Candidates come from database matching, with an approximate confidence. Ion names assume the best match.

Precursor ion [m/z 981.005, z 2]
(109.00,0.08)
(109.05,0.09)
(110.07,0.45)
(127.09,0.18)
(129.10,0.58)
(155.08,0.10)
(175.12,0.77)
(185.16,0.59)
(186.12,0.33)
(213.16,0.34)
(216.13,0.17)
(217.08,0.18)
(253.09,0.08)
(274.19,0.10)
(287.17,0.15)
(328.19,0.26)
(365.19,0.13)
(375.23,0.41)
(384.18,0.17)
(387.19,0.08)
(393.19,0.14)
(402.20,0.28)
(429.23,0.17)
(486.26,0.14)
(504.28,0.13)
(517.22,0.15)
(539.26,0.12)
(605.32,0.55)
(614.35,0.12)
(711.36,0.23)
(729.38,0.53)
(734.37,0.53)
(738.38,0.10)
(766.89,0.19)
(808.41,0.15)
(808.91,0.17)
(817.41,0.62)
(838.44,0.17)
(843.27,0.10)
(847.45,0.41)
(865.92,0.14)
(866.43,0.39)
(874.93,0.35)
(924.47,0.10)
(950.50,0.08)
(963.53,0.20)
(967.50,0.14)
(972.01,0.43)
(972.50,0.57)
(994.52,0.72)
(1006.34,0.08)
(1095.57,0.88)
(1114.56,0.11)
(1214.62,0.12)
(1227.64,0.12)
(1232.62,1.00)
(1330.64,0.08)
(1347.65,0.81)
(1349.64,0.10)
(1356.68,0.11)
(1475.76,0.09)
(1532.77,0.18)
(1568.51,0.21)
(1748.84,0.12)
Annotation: {"H immonium": 110.07, "y1": 175.12, "a2": 185.16, "int(GK)": 186.12, "b2": 213.16, "int(DT)": 217.08, "int(DH)": 253.09, "y2": 274.19, "int(TGK)": 287.17, "b3": 328.19, "y3": 375.23, "int(DTGK)": 402.20, "b4": 429.23, "b5": 486.26, "y4": 504.28, "y5": 605.32, "b6": 614.35, "b7-H2O": 711.36, "b7": 729.38, "y6": 734.37, "y12++": 738.38, "y13++": 766.89, "y14-H2O++": 808.41, "y14-NH3++": 808.91, "y14++": 817.41, "a8": 838.44, "y7": 847.45, "y15-H2O++": 865.92, "b8": 866.43, "y15++": 874.93, "y16++": 924.47, "y8": 994.52, "y9": 1095.57, "b10": 1114.56, "y10-H2O": 1214.62, "b11": 1227.64, "y10": 1232.62, "y11": 1347.65, "b12": 1356.68, "y12": 1475.76, "y13": 1532.77, "y15": 1748.84}
Putative peptide: LVDTGKDHTFIETETVR, firm, 99%
Mods: none
Elemental formula: C85H137N23O30
Explained intensity: 77%
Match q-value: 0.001
Order not fixed by the main ion series: none

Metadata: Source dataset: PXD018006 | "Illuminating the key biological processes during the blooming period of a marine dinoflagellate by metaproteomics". Sample source (organism): Prorocentrum donghaiense. Experimental condition: material: cells (field phytoplankton); setting: coastal sea, dinoflagellate bloom area; extract: tryptic peptides, high-pH reversed-phase fraction. Digestion was done with trypsin. Mass spectrometer Q Exactive HF, fragmentation HCD.